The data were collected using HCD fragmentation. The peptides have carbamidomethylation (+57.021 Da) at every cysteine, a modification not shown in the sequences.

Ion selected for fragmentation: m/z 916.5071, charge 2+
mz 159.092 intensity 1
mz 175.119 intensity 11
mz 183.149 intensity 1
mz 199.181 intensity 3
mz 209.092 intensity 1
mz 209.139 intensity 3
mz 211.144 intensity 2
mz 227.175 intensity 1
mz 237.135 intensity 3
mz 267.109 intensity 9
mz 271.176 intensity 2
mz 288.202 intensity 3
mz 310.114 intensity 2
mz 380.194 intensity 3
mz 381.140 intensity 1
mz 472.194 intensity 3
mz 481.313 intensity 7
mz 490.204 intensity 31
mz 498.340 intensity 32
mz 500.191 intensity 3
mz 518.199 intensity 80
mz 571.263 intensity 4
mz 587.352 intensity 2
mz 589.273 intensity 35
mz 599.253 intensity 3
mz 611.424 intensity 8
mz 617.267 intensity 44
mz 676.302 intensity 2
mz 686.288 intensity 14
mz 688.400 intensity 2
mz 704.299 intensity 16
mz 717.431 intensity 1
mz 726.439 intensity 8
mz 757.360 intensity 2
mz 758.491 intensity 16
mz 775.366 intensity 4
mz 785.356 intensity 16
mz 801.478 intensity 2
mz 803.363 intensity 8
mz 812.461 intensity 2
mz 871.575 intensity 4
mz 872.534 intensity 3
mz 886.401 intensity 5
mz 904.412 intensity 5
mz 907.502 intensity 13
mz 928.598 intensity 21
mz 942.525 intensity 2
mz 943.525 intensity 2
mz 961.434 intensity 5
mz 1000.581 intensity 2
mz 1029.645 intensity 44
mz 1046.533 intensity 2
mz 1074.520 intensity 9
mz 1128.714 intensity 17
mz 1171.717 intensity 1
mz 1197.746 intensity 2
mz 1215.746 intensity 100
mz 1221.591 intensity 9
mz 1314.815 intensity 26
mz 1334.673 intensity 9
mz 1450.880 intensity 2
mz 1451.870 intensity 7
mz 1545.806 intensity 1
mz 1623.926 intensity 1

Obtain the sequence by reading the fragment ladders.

In neutral form, the 2+ precursor at m/z 916.5071 has a mass of 1831.000 Da.

Starting from water plus a proton (19.018), the y series reads from the C-terminus:
y1 175.119: +156.101 = R
y2 288.202: +113.083 = L/I
y4 498.340: +210.138 = maybe L/I + P; order not shown
y5 611.424: +113.084 = L/I
y6 758.491: +147.067 = F
y7 871.575: +113.084 = L/I
y8 928.598: +57.023 = G
y9 1029.645: +101.047 = T
y10 1128.714: +99.069 = V
y11 1215.746: +87.032 = S
y12 1314.815: +99.069 = V
y13 1451.870: +137.055 = H
y15 1623.926: +172.056 = maybe D + G; order not shown
MH+ minus the last y ion: 208.08 = maybe A + H; order not shown

b series (read from the N-terminus; start 1.007, a proton):
b2 209.092: +208.085 = maybe A + H; order not shown
b4 381.140: +172.048 = maybe D + G; order not shown
b5 518.199: +137.059 = H
b6 617.267: +99.068 = V
b7 704.299: +87.032 = S
b8 803.363: +99.064 = V
b9 904.412: +101.049 = T
b10 961.434: +57.022 = G
b11 1074.520: +113.086 = L/I
b12 1221.591: +147.071 = F
b13 1334.673: +113.082 = L/I

From these steps alone: <gap 208.085><gap 172.048>HVSVTGLFL<gap 210.138>LR. Leu and Ile weigh the same, so both are written L.

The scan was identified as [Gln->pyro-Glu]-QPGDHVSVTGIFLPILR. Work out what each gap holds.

- [Gln->pyro-Glu]-QP: calculated 208.085, observed 208.085
- GD: calculated 172.048, observed 172.048
- PI: calculated 210.137, observed 210.138
The whole peptide comes to 1830.999 Da, against 1831.000 measured.

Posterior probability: 99%
Fragment matches: {"175.119": "y1", "183.149": "int. LP-CO", "199.181": "int. IL-CO", "209.092": "b2", "209.139": "int. HV-CO", "211.144": "int. LP", "227.175": "int. IL", "237.135": "int. HV", "271.176": "y2-NH3", "288.202": "y2", "310.114": "int. GDH", "381.140": "b4", "481.313": "y4-NH3", "490.204": "a5", "498.340": "y4", "500.191": "b5-H2O", "518.199": "b5", "589.273": "a6", "599.253": "b6-H2O", "611.424": "y5", "617.267": "b6", "676.302": "a7", "686.288": "b7-H2O", "704.299": "b7", "717.431": "y13-H2O++", "726.439": "y13++", "758.491": "y6", "785.356": "b8-H2O", "803.363": "b8", "812.461": "y15++", "871.575": "y7", "886.401": "b9-H2O", "904.412": "b9", "907.502": "p-H2O++", "928.598": "y8", "961.434": "b10", "1029.645": "y9", "1046.533": "a11", "1074.520": "b11", "1128.714": "y10", "1197.746": "y11-H2O", "1215.746": "y11", "1221.591": "b12", "1314.815": "y12", "1334.673": "b13", "1451.870": "y13", "1623.926": "y15"}